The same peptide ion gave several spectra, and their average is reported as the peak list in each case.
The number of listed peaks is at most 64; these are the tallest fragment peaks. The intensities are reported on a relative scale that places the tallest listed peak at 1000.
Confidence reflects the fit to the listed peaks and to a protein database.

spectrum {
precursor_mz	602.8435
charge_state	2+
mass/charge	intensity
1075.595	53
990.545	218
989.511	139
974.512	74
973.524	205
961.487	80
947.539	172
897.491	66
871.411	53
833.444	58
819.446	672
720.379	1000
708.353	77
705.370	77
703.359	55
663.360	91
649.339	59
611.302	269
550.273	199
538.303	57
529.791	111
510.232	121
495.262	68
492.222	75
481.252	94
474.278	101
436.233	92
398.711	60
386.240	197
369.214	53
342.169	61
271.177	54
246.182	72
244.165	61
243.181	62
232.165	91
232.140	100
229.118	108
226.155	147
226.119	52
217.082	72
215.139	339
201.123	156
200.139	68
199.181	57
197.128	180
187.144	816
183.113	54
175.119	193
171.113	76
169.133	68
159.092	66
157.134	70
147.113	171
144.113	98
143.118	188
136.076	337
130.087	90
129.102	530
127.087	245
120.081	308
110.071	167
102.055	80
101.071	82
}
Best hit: TIK[Carbamyl]VGINGFGR [80%] / [Carbamyl]-TIKVGINGFGR [20%]
Localization is not certain.
Species: Escherichia coli
Labelled peaks, assuming the first:
| m/z | ion |
|---|---|
| 120.081 | immonium F |
| 143.118 | internal-GI-CO |
| 171.113 | internal-GI |
| 175.119 | y1 |
| 187.144 | a2 |
| 197.128 | b2-H2O |
| 215.139 | b2 |
| 232.140 | y2 |
| 243.181 | internal-K[Carbamyl]V-CO |
| 271.177 | internal-K[Carbamyl]V |
| 369.214 | b3-NH3 |
| 386.240 | b3 |
| 436.233 | y4 |
| 550.273 | y5 |
| 663.360 | y6 |
| 703.359 | y7-NH3 |
| 720.379 | y7 |
| 819.446 | y8 |
| 990.545 | y9 |

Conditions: Source species: Escherichia coli. Precursor fragmentation: HCD.